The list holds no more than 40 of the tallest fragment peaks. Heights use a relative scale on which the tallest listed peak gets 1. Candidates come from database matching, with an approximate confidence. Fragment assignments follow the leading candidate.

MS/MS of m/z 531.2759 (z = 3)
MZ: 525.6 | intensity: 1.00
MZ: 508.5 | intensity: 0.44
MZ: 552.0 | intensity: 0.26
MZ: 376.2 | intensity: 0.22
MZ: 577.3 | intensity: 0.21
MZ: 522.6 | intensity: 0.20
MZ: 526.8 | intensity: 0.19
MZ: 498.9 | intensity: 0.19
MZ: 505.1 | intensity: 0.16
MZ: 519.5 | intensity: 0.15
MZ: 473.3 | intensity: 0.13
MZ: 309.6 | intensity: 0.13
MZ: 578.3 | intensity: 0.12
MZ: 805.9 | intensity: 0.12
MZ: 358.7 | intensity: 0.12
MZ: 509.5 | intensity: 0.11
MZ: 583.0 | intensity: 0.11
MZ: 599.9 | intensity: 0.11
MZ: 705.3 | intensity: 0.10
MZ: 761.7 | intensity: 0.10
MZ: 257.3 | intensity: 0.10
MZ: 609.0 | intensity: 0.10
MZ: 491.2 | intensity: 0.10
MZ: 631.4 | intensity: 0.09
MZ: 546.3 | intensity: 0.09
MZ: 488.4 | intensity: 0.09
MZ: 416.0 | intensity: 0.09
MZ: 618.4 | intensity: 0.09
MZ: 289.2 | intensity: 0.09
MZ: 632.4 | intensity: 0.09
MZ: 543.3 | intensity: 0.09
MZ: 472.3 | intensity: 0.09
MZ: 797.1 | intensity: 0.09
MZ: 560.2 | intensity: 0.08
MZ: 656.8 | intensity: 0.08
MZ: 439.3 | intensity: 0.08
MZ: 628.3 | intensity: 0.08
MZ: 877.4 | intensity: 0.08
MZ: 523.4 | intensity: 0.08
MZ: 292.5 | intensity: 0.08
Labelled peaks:
y1 +K[TMT6plex]: 376.2
y3 +SN: 577.3
y3(2+): 289.2
y5 +LA: 761.7
y9(2+): 628.3
b9(2+): 508.5
b10(2+) +S: 552.0
b11(2+) +N: 609.0
b5 or y4-NH3: 631.4
prec-H2O(3+): 525.6
Likeliest peptide: HQAFM[Oxidation]AELASNK[TMT6plex]
Probability correct: 95%
Also possible: nothing close
PTMs: oxidation on M5 and a TMT 6/10/11-plex tag on K12
Molecular formula: C66[13C]4H111N18[15N]O21S
Theoretical neutral mass: 1590.8027 Da
Precursor mass error: +2.0 ppm
Backbone bonds with an ion: 5 of 11
Source protein: Spectrin beta chain, non-erythrocytic 1 (SPTBN1, Q01082)
Location: 1316-1327
Neutral mass: 1590.806 Da
Stretches of unproven order: H1-A3, F4-E7, L8-A9

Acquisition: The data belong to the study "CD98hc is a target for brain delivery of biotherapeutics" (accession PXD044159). Sample origin: Homo sapiens. The protein sample was treated with trypsin for digestion. For these measurements the instrument was Orbitrap Fusion and fragmentation was done by CID. The fragment scans are low resolution (about ±0.5 m/z).